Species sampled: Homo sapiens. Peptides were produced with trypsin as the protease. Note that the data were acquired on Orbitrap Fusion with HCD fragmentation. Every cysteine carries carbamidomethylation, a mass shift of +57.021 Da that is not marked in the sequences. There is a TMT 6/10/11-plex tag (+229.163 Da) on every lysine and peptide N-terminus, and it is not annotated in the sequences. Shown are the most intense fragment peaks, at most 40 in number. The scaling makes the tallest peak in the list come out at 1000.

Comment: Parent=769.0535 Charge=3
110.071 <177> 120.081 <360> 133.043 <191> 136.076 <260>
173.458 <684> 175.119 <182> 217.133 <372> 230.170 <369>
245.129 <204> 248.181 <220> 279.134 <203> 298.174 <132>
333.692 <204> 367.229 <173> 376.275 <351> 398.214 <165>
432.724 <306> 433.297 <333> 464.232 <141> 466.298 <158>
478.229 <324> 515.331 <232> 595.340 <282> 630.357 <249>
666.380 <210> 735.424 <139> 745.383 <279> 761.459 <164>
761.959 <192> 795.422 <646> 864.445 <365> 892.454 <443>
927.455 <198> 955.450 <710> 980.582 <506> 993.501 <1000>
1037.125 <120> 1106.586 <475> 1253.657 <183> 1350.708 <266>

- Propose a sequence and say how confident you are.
  HVEAECPFLTFDDLLNR, confident, 99%

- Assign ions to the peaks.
  175.119 is y1 | 515.331 is y4 | 630.357 is y5 | 745.383 is y6 | 892.454 is y7 | 993.501 is y8 | 1106.586 is y9 | 1253.657 is y10 | 1350.708 is y11 | 367.229 is b1 | 466.298 is b2 | 595.340 is b3 | 298.174 is b3++ | 666.380 is b4 | 333.692 is b4++ | 795.422 is b5 | 398.214 is b5++ | 955.450 is b6 | 478.229 is b6++ | 927.455 is a6 | 217.133 is PF-CO internal | 245.129 is PF internal | 110.071 is immonium H | 120.081 is immonium F | 133.043 is immonium C(cam) | 230.170 is whole tag

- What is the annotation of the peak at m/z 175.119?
  At m/z 175.119: y1, corresponding to the last residue (R), charge 1+.

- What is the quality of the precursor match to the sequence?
  Against the calculated m/z of 769.0543, the error is -1.1 ppm.

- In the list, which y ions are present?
  y1, y4, y5, y6, y7, y8, y9, y10 and y11.